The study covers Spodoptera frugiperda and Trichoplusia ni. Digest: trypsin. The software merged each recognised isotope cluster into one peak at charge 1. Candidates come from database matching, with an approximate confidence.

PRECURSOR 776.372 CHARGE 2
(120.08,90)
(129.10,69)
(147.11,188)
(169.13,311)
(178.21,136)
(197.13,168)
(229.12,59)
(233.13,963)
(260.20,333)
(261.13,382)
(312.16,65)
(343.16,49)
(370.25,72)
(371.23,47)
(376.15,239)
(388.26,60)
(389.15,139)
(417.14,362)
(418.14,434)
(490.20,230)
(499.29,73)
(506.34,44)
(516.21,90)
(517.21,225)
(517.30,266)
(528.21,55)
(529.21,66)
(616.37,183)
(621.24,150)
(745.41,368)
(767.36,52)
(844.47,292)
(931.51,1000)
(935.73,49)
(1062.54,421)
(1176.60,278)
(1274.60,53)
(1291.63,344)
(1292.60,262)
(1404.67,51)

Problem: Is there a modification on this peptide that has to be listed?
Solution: Yes, this peptide has oxidation on M1.

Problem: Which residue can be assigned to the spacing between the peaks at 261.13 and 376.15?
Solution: For a gap of 115.02, the match is aspartate (D), with residue mass 115.03.

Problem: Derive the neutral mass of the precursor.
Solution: Applying (m/z − 1.00728) × 2 yields 1550.729 Da.

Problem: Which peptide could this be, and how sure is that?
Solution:
- M[Oxidation]LDNMSVEVEQIK 0.99

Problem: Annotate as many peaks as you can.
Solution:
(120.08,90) [none]
(129.10,69) [y1-18]
(147.11,188) [y1]
(169.13,311) [none]
(178.21,136) [none]
(197.13,168) [b2-64]
(229.12,59) [internal LD]
(233.13,963) [a2]
(260.20,333) [y2]
(261.13,382) [b2]
(312.16,65) [b3-64]
(343.16,49) [internal LDN]
(370.25,72) [y3-18]
(371.23,47) [y3-17]
(376.15,239) [b3]
(388.26,60) [y3]
(389.15,139) [none]
(417.14,362) [none]
(418.14,434) [none]
(490.20,230) [b4]
(499.29,73) [y4-18]
(506.34,44) [none]
(516.21,90) [none]
(517.21,225) [none]
(517.30,266) [y4]
(528.21,55) [none]
(529.21,66) [none]
(616.37,183) [y5]
(621.24,150) [b5]
(745.41,368) [y6]
(767.36,52) [precursor-18^2]
(844.47,292) [y7]
(931.51,1000) [y8]
(935.73,49) [none]
(1062.54,421) [y9]
(1176.60,278) [y10]
(1274.60,53) [y11-17]
(1291.63,344) [y11]
(1292.60,262) [none]
(1404.67,51) [none]

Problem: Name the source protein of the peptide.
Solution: CCR4-NOT transcription complex subunit 3 (SFRICE_008479, A0A2H1VQZ7, Spodoptera frugiperda), residues 188 to 200 (other genes whose proteins hold it: 1).